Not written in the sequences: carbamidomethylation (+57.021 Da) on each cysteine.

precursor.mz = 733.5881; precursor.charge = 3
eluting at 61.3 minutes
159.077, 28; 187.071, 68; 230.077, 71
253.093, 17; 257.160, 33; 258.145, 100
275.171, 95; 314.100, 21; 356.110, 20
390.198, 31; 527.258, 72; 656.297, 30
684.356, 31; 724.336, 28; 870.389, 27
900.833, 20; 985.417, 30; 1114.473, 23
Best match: ADNDS(+79.97)EDEEEDDVEHDQK (confident)
Modified residues: phosphorylation on S5
Formula: C81H120N23O47P
Explained intensity: 87%
Cleavages seen: 8 of 17
Protein match: Chitin-binding domain protein cbd-1 (cbd-1, O45599)
Protein positions: 1014-1031
Protein's organism: Caenorhabditis elegans
Residues the ladder does not order: A1-D2, N3-E9, D12-V13, Q17-K18
Assignments:
159.077, 28 (a2); 187.071, 68 (b2); 230.077, 71 (int(DN))
253.093, 17 (int(HD)); 257.160, 33 (y2-H2O); 258.145, 100 (y2-NH3)
275.171, 95 (y2); 314.100, 21 (?); 356.110, 20 (?)
390.198, 31 (y3); 527.258, 72 (y4); 656.297, 30 (y5)
684.356, 31 (?); 724.336, 28 (?); 870.389, 27 (y7)
900.833, 20 (y15-H3PO4++); 985.417, 30 (y8); 1114.473, 23 (y9)

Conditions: Biological source: Caenorhabditis elegans. The sample: material: whole animals, neuronal proteins labelled by TurboID; genotype: pan-neuronal pkc-1(A160E) gain of function; pan-neuronal TurboID; time: young adult; extract: streptavidin-enriched proteins, phosphopeptides. Digestion was done with trypsin. Fragmentation: HCD; instrument: Q Exactive HF.